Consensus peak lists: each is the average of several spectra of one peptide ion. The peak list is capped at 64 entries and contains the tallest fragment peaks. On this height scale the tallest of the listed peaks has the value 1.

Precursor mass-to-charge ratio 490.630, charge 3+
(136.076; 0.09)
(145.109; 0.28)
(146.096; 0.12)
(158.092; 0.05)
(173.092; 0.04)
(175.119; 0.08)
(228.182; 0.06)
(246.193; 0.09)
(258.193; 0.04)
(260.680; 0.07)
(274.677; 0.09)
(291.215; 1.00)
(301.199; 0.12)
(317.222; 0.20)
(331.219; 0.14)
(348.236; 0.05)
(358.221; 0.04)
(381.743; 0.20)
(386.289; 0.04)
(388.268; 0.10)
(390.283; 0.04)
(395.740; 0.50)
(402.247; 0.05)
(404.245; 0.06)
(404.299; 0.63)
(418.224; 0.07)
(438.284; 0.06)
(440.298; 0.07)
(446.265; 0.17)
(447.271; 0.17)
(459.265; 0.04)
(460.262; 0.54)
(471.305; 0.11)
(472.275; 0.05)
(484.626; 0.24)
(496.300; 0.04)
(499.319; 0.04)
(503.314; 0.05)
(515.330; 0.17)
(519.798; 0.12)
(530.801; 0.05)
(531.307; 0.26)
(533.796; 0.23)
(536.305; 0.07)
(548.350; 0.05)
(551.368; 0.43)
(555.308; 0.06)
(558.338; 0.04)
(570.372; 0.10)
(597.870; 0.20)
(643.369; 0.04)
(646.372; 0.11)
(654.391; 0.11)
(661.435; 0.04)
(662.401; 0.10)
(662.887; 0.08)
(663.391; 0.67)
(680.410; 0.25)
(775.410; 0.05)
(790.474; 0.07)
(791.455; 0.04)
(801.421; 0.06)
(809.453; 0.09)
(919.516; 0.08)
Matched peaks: whole tag at 145.109, b2++ at 274.677, y1 at 291.215, b3++ at 331.219, y2-H2O at 386.289, b4++ at 395.740, y2 at 404.299, b5++ at 460.262, prec-H2O+++ at 484.626, internal-K[iTRAQ4plex]LE at 515.330, b6++ at 533.796, b2 at 548.350, y3 at 551.368, y7++ at 597.870, b3 at 661.435, y4-H2O at 662.401, y4 at 680.410, b4 at 790.474, y5 at 809.453, b5 at 919.516
Likeliest peptide: [iTRAQ4plex]-MK[iTRAQ4plex]LEEFIK[iTRAQ4plex] [almost certain]
Monoisotopic mass: 1468.8689 Da | Intensity explained: 55% | Stretches of unproven order: none

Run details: The sample analysed here came from Plasmodium falciparum. Ions fragmented via HCD.